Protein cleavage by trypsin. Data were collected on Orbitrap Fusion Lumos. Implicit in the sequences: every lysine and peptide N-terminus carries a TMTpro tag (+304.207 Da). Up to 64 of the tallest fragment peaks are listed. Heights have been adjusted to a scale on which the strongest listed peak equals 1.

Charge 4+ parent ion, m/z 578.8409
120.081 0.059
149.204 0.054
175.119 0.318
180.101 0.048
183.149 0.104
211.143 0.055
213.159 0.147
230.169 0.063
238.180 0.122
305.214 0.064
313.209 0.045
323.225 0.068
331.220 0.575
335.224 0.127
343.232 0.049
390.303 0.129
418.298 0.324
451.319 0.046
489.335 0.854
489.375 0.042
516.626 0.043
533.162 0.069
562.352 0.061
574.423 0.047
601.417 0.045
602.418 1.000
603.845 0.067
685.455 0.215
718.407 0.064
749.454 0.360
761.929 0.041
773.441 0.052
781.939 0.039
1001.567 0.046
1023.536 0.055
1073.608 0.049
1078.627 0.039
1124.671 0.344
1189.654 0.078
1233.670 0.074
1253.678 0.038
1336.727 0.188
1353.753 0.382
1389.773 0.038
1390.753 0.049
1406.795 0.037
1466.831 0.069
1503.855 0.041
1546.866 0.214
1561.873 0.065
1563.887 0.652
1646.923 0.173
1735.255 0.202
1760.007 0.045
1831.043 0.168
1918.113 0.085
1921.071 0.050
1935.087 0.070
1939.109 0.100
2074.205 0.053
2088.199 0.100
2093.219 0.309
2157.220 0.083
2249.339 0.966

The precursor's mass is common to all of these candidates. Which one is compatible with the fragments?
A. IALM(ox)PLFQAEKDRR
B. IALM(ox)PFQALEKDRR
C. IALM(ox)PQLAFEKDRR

A. Matched fragment ions of the b and y series: 11 for A, 8 for B and 8 for C.

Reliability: confident, 99%
Interpreted peaks: 120.081 = immonium F, 175.119 = y1, 183.149 = int(PL-CO), 211.143 = int(PL), 305.214 = intact tag, 313.209 = y2-H2O, 331.220 = y2, 390.303 = a1, 418.298 = b1, 489.335 = b2, 562.352 = int(EK), 574.423 = a3, 602.418 = b3, 603.845 = y7++, 685.455 = b4-CH4SO, 749.454 = b4, 773.441 = y10-H2O++, 1078.627 = y6, 1189.654 = y7-NH3, 1336.727 = y8-NH3, 1353.753 = y8, 1466.831 = y9, 1546.866 = y10-NH3, 1563.887 = y10, 1646.923 = y11-CH4SO, 1760.007 = y12-CH4SO, 1831.043 = y13-CH4SO, 1918.113 = b12-CH4SO